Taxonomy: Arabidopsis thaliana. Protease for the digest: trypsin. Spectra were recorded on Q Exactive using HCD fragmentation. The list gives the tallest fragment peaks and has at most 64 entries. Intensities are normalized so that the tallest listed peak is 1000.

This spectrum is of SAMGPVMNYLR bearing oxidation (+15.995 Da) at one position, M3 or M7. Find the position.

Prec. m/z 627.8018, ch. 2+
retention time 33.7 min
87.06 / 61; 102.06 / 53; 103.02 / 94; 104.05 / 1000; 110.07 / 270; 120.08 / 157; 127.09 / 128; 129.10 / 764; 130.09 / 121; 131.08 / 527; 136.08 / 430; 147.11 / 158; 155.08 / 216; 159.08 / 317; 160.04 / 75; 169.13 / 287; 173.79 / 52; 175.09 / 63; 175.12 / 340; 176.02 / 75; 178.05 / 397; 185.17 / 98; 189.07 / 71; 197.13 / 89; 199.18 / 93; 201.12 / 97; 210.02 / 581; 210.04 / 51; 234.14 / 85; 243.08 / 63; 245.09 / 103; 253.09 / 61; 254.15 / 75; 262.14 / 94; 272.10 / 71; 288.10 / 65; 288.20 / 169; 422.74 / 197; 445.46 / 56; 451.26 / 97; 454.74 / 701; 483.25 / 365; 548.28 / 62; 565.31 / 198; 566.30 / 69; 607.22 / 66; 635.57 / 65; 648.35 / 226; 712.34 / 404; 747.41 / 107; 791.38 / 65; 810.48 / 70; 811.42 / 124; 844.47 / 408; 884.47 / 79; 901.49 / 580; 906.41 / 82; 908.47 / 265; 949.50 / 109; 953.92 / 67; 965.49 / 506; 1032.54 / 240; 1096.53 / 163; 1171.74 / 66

The evidence from y7²⁺ at 454.74, y5 at 712.34 and y8 at 965.49 fits M7 and not M3. The peptide is SAMGPVM[+15.9949]NYLR; the site is M7.

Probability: 99%
Assignments:
- 87.06: immonium N
- 104.05: immonium M
- 127.09: int. GP-CO
- 131.08: a2
- 136.08: immonium Y
- 155.08: int. GP
- 159.08: b2
- 169.13: int. PV-CO
- 175.12: y1
- 189.07: int. MG
- 197.13: int. PV
- 254.15: int. GPV
- 272.10: b3-H2O
- 288.20: y2
- 422.74: y7-CH4SO²⁺
- 451.26: y3
- 454.74: y7²⁺
- 483.25: y8²⁺
- 548.28: y4-NH3
- 565.31: y4
- 648.35: y5-CH4SO
- 712.34: y5
- 747.41: y6-CH4SO
- 811.42: y6
- 844.47: y7-CH4SO
- 901.49: y8-CH4SO
- 908.47: y7
- 965.49: y8
- 1096.53: y9